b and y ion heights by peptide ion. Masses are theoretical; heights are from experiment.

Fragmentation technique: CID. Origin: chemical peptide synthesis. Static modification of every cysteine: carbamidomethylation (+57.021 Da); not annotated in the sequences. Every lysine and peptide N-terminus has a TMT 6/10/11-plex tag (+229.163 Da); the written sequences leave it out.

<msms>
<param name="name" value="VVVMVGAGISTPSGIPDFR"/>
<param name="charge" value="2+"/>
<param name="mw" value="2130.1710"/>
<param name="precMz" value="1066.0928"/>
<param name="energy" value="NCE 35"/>
<ms2>
<ion mz="322.187" intensity="58" assignment="y2"/>
<ion mz="329.239" intensity="19" assignment="b1"/>
<ion mz="428.307" intensity="39" assignment="b2"/>
<ion mz="527.375" intensity="66" assignment="b3"/>
<ion mz="534.267" intensity="31" assignment="y4"/>
<ion mz="538.772" intensity="2" assignment="y10(2+)"/>
<ion mz="623.825" intensity="3" assignment="y12(2+)"/>
<ion mz="658.416" intensity="95" assignment="b4"/>
<ion mz="659.344" intensity="19" assignment="y13(2+)"/>
<ion mz="704.373" intensity="10" assignment="y6"/>
<ion mz="737.388" intensity="2" assignment="y15(2+)"/>
<ion mz="757.484" intensity="100" assignment="b5"/>
<ion mz="791.405" intensity="7" assignment="y7"/>
<ion mz="802.909" intensity="5" assignment="y16(2+)"/>
<ion mz="814.506" intensity="46" assignment="b6"/>
<ion mz="852.443" intensity="8" assignment="y17(2+)"/>
<ion mz="885.543" intensity="75" assignment="b7"/>
<ion mz="888.457" intensity="78" assignment="y8"/>
<ion mz="901.977" intensity="15" assignment="y18(2+)"/>
<ion mz="942.564" intensity="44" assignment="b8"/>
<ion mz="989.505" intensity="31" assignment="y9"/>
<ion mz="1055.648" intensity="24" assignment="b9"/>
<ion mz="1076.537" intensity="37" assignment="y10"/>
<ion mz="1142.681" intensity="20" assignment="b10"/>
<ion mz="1189.621" intensity="17" assignment="y11"/>
<ion mz="1243.728" intensity="14" assignment="b11"/>
<ion mz="1246.643" intensity="59" assignment="y12"/>
<ion mz="1317.680" intensity="25" assignment="y13"/>
<ion mz="1340.781" intensity="3" assignment="b12"/>
<ion mz="1374.701" intensity="97" assignment="y14"/>
<ion mz="1427.813" intensity="7" assignment="b13"/>
<ion mz="1473.770" intensity="37" assignment="y15"/>
<ion mz="1484.834" intensity="7" assignment="b14"/>
<ion mz="1597.918" intensity="42" assignment="b15"/>
<ion mz="1604.810" intensity="36" assignment="y16"/>
<ion mz="1703.879" intensity="29" assignment="y17"/>
<ion mz="1802.947" intensity="29" assignment="y18"/>
<ion mz="1809.998" intensity="31" assignment="b17"/>
<ion mz="1957.067" intensity="5" assignment="b18"/>
</ms2>
</msms>

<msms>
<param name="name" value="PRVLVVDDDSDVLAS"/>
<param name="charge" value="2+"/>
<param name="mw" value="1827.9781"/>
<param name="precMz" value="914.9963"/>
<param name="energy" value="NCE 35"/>
<ms2>
<ion mz="504.824" intensity="6" assignment="b7(2+)"/>
<ion mz="562.337" intensity="7" assignment="b8(2+)"/>
<ion mz="619.851" intensity="22" assignment="b9(2+)"/>
<ion mz="663.367" intensity="3" assignment="b10(2+)"/>
<ion mz="695.477" intensity="3" assignment="b4"/>
<ion mz="720.880" intensity="100" assignment="b11(2+)"/>
<ion mz="770.414" intensity="92" assignment="b12(2+)"/>
<ion mz="794.545" intensity="5" assignment="b5"/>
<ion mz="826.956" intensity="97" assignment="b13(2+)"/>
<ion mz="862.475" intensity="90" assignment="b14(2+)"/>
<ion mz="893.613" intensity="5" assignment="b6"/>
<ion mz="1008.640" intensity="10" assignment="b7"/>
<ion mz="1123.667" intensity="4" assignment="b8"/>
<ion mz="1238.694" intensity="3" assignment="b9"/>
<ion mz="1440.753" intensity="3" assignment="b11"/>
<ion mz="1539.822" intensity="4" assignment="b12"/>
</ms2>
</msms>

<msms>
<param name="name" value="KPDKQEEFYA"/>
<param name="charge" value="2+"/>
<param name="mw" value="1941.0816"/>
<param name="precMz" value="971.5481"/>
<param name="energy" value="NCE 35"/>
<ms2>
<ion mz="400.187" intensity="2" assignment="y3"/>
<ion mz="587.428" intensity="54" assignment="b1"/>
<ion mz="629.811" intensity="3" assignment="y8(2+)"/>
<ion mz="642.916" intensity="11" assignment="b5(2+)"/>
<ion mz="684.481" intensity="2" assignment="b2"/>
<ion mz="707.437" intensity="40" assignment="b6(2+)"/>
<ion mz="771.958" intensity="100" assignment="b7(2+)"/>
<ion mz="799.508" intensity="87" assignment="b3"/>
<ion mz="845.493" intensity="93" assignment="b8(2+)"/>
<ion mz="927.024" intensity="99" assignment="b9(2+)"/>
<ion mz="1143.588" intensity="74" assignment="y7"/>
<ion mz="1156.766" intensity="2" assignment="b4"/>
<ion mz="1258.615" intensity="2" assignment="y8"/>
<ion mz="1284.824" intensity="2" assignment="b5"/>
<ion mz="1355.668" intensity="60" assignment="y9"/>
</ms2>
</msms>

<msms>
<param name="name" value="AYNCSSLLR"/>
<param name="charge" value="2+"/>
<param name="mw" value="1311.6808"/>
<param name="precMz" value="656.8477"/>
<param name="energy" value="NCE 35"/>
<ms2>
<ion mz="288.203" intensity="7" assignment="y2"/>
<ion mz="301.207" intensity="46" assignment="b1"/>
<ion mz="368.195" intensity="3" assignment="y6(2+)"/>
<ion mz="401.287" intensity="7" assignment="y3"/>
<ion mz="464.271" intensity="41" assignment="b2"/>
<ion mz="488.319" intensity="11" assignment="y4"/>
<ion mz="575.351" intensity="20" assignment="y5"/>
<ion mz="578.314" intensity="40" assignment="b3"/>
<ion mz="735.382" intensity="25" assignment="y6"/>
<ion mz="738.344" intensity="27" assignment="b4"/>
<ion mz="825.376" intensity="26" assignment="b5"/>
<ion mz="849.425" intensity="48" assignment="y7"/>
<ion mz="912.408" intensity="74" assignment="b6"/>
<ion mz="1012.488" intensity="90" assignment="y8"/>
<ion mz="1025.492" intensity="100" assignment="b7"/>
<ion mz="1138.576" intensity="75" assignment="b8"/>
</ms2>
</msms>

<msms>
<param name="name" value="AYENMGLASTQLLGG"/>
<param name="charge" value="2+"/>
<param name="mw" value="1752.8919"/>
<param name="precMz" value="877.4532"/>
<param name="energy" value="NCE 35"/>
<ms2>
<ion mz="301.207" intensity="8" assignment="b1"/>
<ion mz="359.229" intensity="2" assignment="y4"/>
<ion mz="487.287" intensity="2" assignment="y5"/>
<ion mz="588.335" intensity="4" assignment="y6"/>
<ion mz="593.313" intensity="4" assignment="b3"/>
<ion mz="675.367" intensity="100" assignment="y7"/>
<ion mz="707.356" intensity="6" assignment="b4"/>
<ion mz="746.404" intensity="15" assignment="y8"/>
<ion mz="838.397" intensity="12" assignment="b5"/>
<ion mz="859.488" intensity="31" assignment="y9"/>
<ion mz="895.418" intensity="4" assignment="b6"/>
<ion mz="916.510" intensity="4" assignment="y10"/>
<ion mz="1008.502" intensity="21" assignment="b7"/>
<ion mz="1047.550" intensity="2" assignment="y11"/>
<ion mz="1079.539" intensity="33" assignment="b8"/>
<ion mz="1166.571" intensity="8" assignment="b9"/>
<ion mz="1267.619" intensity="12" assignment="b10"/>
<ion mz="1395.678" intensity="6" assignment="b11"/>
<ion mz="1508.762" intensity="2" assignment="b12"/>
</ms2>
</msms>

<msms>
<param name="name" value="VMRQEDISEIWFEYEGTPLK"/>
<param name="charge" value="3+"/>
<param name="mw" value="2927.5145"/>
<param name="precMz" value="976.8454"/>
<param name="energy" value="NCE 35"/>
<ms2>
<ion mz="329.239" intensity="1" assignment="b1"/>
<ion mz="376.276" intensity="30" assignment="y1"/>
<ion mz="437.266" intensity="2" assignment="y6(2+)"/>
<ion mz="460.279" intensity="1" assignment="b2"/>
<ion mz="489.360" intensity="5" assignment="y2"/>
<ion mz="494.758" intensity="10" assignment="b6(2+)"/>
<ion mz="518.797" intensity="1" assignment="y7(2+)"/>
<ion mz="551.300" intensity="3" assignment="b7(2+)"/>
<ion mz="586.413" intensity="71" assignment="y3"/>
<ion mz="594.816" intensity="3" assignment="b8(2+)"/>
<ion mz="616.380" intensity="1" assignment="b3"/>
<ion mz="656.853" intensity="2" assignment="y9(2+)"/>
<ion mz="659.337" intensity="27" assignment="b9(2+)"/>
<ion mz="687.460" intensity="13" assignment="y4"/>
<ion mz="715.879" intensity="43" assignment="b10(2+)"/>
<ion mz="744.439" intensity="49" assignment="b4"/>
<ion mz="749.893" intensity="3" assignment="y10(2+)"/>
<ion mz="806.435" intensity="3" assignment="y11(2+)"/>
<ion mz="808.919" intensity="45" assignment="b11(2+)"/>
<ion mz="870.956" intensity="5" assignment="y12(2+)"/>
<ion mz="873.481" intensity="25" assignment="b5"/>
<ion mz="882.453" intensity="37" assignment="b12(2+)"/>
<ion mz="914.472" intensity="6" assignment="y13(2+)"/>
<ion mz="946.974" intensity="100" assignment="b13(2+)"/>
<ion mz="988.508" intensity="9" assignment="b6"/>
<ion mz="1028.527" intensity="35" assignment="y15(2+)"/>
<ion mz="1036.588" intensity="24" assignment="y7"/>
<ion mz="1093.027" intensity="90" assignment="b15(2+)"/>
<ion mz="1101.592" intensity="6" assignment="b7"/>
<ion mz="1121.538" intensity="31" assignment="b16(2+)"/>
<ion mz="1157.078" intensity="2" assignment="y17(2+)"/>
<ion mz="1165.630" intensity="16" assignment="y8"/>
<ion mz="1172.062" intensity="73" assignment="b17(2+)"/>
<ion mz="1188.624" intensity="3" assignment="b8"/>
<ion mz="1220.588" intensity="2" assignment="b18(2+)"/>
<ion mz="1235.129" intensity="2" assignment="y18(2+)"/>
<ion mz="1277.130" intensity="5" assignment="b19(2+)"/>
<ion mz="1300.649" intensity="3" assignment="y19(2+)"/>
<ion mz="1312.699" intensity="13" assignment="y9"/>
<ion mz="1317.667" intensity="8" assignment="b9"/>
<ion mz="1430.751" intensity="12" assignment="b10"/>
<ion mz="1498.778" intensity="5" assignment="y10"/>
<ion mz="1611.862" intensity="2" assignment="y11"/>
<ion mz="1616.830" intensity="6" assignment="b11"/>
<ion mz="1763.899" intensity="2" assignment="b12"/>
<ion mz="1892.941" intensity="1" assignment="b13"/>
<ion mz="1941.021" intensity="2" assignment="y14"/>
</ms2>
</msms>

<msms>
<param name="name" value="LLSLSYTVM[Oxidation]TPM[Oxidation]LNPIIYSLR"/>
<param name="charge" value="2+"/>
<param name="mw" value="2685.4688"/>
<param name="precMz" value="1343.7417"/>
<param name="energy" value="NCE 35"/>
<ms2>
<ion mz="456.338" intensity="30" assignment="b2"/>
<ion mz="538.298" intensity="20" assignment="y4"/>
<ion mz="543.370" intensity="10" assignment="b3"/>
<ion mz="651.382" intensity="20" assignment="y5"/>
<ion mz="656.454" intensity="30" assignment="b4"/>
<ion mz="743.486" intensity="20" assignment="b5"/>
<ion mz="861.519" intensity="90" assignment="y7"/>
<ion mz="906.550" intensity="40" assignment="b6"/>
<ion mz="972.502" intensity="10" assignment="y16(2+)"/>
<ion mz="975.562" intensity="30" assignment="y8"/>
<ion mz="1007.597" intensity="50" assignment="b7"/>
<ion mz="1088.646" intensity="100" assignment="y9"/>
<ion mz="1106.666" intensity="50" assignment="b8"/>
<ion mz="1235.682" intensity="20" assignment="y10"/>
<ion mz="1253.701" intensity="60" assignment="b9"/>
<ion mz="1332.734" intensity="30" assignment="y11"/>
<ion mz="1354.749" intensity="50" assignment="b10"/>
<ion mz="1433.782" intensity="30" assignment="y12"/>
<ion mz="1580.818" intensity="60" assignment="y13"/>
<ion mz="1679.886" intensity="20" assignment="y14"/>
<ion mz="1711.921" intensity="20" assignment="b13"/>
<ion mz="1780.934" intensity="40" assignment="y15"/>
<ion mz="1825.964" intensity="40" assignment="b14"/>
<ion mz="1943.997" intensity="20" assignment="y16"/>
</ms2>
</msms>

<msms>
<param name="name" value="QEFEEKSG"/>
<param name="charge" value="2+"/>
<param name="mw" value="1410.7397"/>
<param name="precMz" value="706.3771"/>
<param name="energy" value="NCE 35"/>
<ms2>
<ion mz="358.229" intensity="38" assignment="b1"/>
<ion mz="463.245" intensity="2" assignment="y6(2+)"/>
<ion mz="487.271" intensity="60" assignment="b2"/>
<ion mz="520.329" intensity="57" assignment="y3"/>
<ion mz="625.345" intensity="100" assignment="b6(2+)"/>
<ion mz="634.340" intensity="19" assignment="b3"/>
<ion mz="649.372" intensity="62" assignment="y4"/>
<ion mz="668.861" intensity="50" assignment="b7(2+)"/>
<ion mz="763.382" intensity="51" assignment="b4"/>
<ion mz="778.414" intensity="26" assignment="y5"/>
<ion mz="892.425" intensity="51" assignment="b5"/>
<ion mz="925.483" intensity="63" assignment="y6"/>
<ion mz="1054.525" intensity="40" assignment="y7"/>
</ms2>
</msms>

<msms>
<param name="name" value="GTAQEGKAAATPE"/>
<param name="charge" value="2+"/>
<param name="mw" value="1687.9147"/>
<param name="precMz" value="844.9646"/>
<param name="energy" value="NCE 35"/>
<ms2>
<ion mz="388.239" intensity="2" assignment="b2"/>
<ion mz="459.276" intensity="2" assignment="b3"/>
<ion mz="551.801" intensity="2" assignment="y9(2+)"/>
<ion mz="559.272" intensity="1" assignment="y6"/>
<ion mz="565.832" intensity="7" assignment="b7(2+)"/>
<ion mz="587.335" intensity="34" assignment="b4"/>
<ion mz="601.351" intensity="12" assignment="b8(2+)"/>
<ion mz="636.869" intensity="31" assignment="b9(2+)"/>
<ion mz="651.349" intensity="21" assignment="y11(2+)"/>
<ion mz="672.388" intensity="51" assignment="b10(2+)"/>
<ion mz="701.872" intensity="2" assignment="y12(2+)"/>
<ion mz="716.378" intensity="7" assignment="b5"/>
<ion mz="722.912" intensity="100" assignment="b11(2+)"/>
<ion mz="771.438" intensity="2" assignment="b12(2+)"/>
<ion mz="773.399" intensity="4" assignment="b6"/>
<ion mz="916.530" intensity="1" assignment="y7"/>
<ion mz="973.552" intensity="6" assignment="y8"/>
<ion mz="1102.594" intensity="2" assignment="y9"/>
<ion mz="1130.657" intensity="2" assignment="b7"/>
<ion mz="1201.694" intensity="1" assignment="b8"/>
<ion mz="1230.653" intensity="1" assignment="y10"/>
<ion mz="1272.731" intensity="1" assignment="b9"/>
<ion mz="1301.690" intensity="8" assignment="y11"/>
<ion mz="1343.768" intensity="2" assignment="b10"/>
<ion mz="1444.816" intensity="3" assignment="b11"/>
</ms2>
</msms>

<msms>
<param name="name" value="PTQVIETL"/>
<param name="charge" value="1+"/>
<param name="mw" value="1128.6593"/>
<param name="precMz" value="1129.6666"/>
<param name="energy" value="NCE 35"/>
<ms2>
<ion mz="428.271" intensity="6" assignment="b2"/>
<ion mz="556.329" intensity="36" assignment="b3"/>
<ion mz="655.398" intensity="66" assignment="b4"/>
<ion mz="768.482" intensity="63" assignment="b5"/>
<ion mz="897.524" intensity="100" assignment="b6"/>
<ion mz="998.572" intensity="76" assignment="b7"/>
</ms2>
</msms>

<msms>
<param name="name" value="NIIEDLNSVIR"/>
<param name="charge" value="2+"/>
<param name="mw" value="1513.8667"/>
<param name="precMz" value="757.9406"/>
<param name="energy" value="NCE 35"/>
<ms2>
<ion mz="288.203" intensity="2" assignment="y2"/>
<ion mz="344.213" intensity="26" assignment="b1"/>
<ion mz="387.271" intensity="1" assignment="y3"/>
<ion mz="457.297" intensity="27" assignment="b2"/>
<ion mz="473.254" intensity="9" assignment="y8(2+)"/>
<ion mz="474.303" intensity="5" assignment="y4"/>
<ion mz="570.381" intensity="22" assignment="b3"/>
<ion mz="588.346" intensity="5" assignment="y5"/>
<ion mz="699.424" intensity="19" assignment="b4"/>
<ion mz="701.430" intensity="100" assignment="y6"/>
<ion mz="814.451" intensity="92" assignment="b5"/>
<ion mz="816.457" intensity="23" assignment="y7"/>
<ion mz="927.535" intensity="13" assignment="b6"/>
<ion mz="945.500" intensity="22" assignment="y8"/>
<ion mz="1041.578" intensity="8" assignment="b7"/>
<ion mz="1058.584" intensity="32" assignment="y9"/>
<ion mz="1128.610" intensity="6" assignment="b8"/>
<ion mz="1171.668" intensity="16" assignment="y10"/>
<ion mz="1227.678" intensity="5" assignment="b9"/>
<ion mz="1340.762" intensity="8" assignment="b10"/>
</ms2>
</msms>